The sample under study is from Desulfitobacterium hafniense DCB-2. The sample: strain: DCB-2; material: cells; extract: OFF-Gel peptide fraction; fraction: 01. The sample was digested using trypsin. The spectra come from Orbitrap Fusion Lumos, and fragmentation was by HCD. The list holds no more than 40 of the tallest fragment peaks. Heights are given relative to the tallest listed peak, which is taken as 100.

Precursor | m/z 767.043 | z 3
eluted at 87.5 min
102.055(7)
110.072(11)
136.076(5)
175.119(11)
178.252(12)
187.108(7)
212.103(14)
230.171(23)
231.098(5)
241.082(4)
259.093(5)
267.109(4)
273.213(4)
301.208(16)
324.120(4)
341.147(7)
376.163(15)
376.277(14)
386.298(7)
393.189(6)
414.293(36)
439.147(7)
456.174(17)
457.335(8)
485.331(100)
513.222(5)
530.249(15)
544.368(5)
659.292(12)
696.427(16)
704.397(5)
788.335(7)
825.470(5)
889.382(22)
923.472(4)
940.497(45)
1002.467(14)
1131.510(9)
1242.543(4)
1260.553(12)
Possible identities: {"(tmt)-ALAPNEDVEELTEEHW(diox)R": "90%"}
Modified residues: a TMT 6/10/11-plex tag on the N-terminus and dioxidation on W16
Formula: C96[13C]4H152N25[15N]O36
Theoretical neutral mass: 2298.0967 Da
Intensity explained: 89%
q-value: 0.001
Protein match: Sulfur relay protein, TusE/DsrC/DsvC family (Dhaf_0261, B8G0R0)
Residues: 32-48
Measured neutral mass: 2298.107 Da
Ion assignments:
102.055(7) [Imm-E]
110.072(11) [Imm-H]
136.076(5) [none]
175.119(11) [y1]
178.252(12) [none]
187.108(7) [none]
212.103(14) [int PN]
230.171(23) [whole tag]
231.098(5) [int TE]
241.082(4) [int EE-H2O]
259.093(5) [int EE]
267.109(4) [int EH]
273.213(4) [a1]
301.208(16) [b1]
324.120(4) [none]
341.147(7) [int PNE]
376.163(15) [y2-NH3]
376.277(14) [none]
386.298(7) [a2]
393.189(6) [y2]
414.293(36) [b2]
439.147(7) [none]
456.174(17) [int PNED]
457.335(8) [a3]
485.331(100) [b3]
513.222(5) [y3-NH3]
530.249(15) [y3]
544.368(5) [none]
659.292(12) [y4]
696.427(16) [b5]
704.397(5) [none]
788.335(7) [y5]
825.470(5) [b6]
889.382(22) [y6]
923.472(4) [b7-NH3]
940.497(45) [b7]
1002.467(14) [y7]
1131.510(9) [y8]
1242.543(4) [y9-H2O]
1260.553(12) [y9]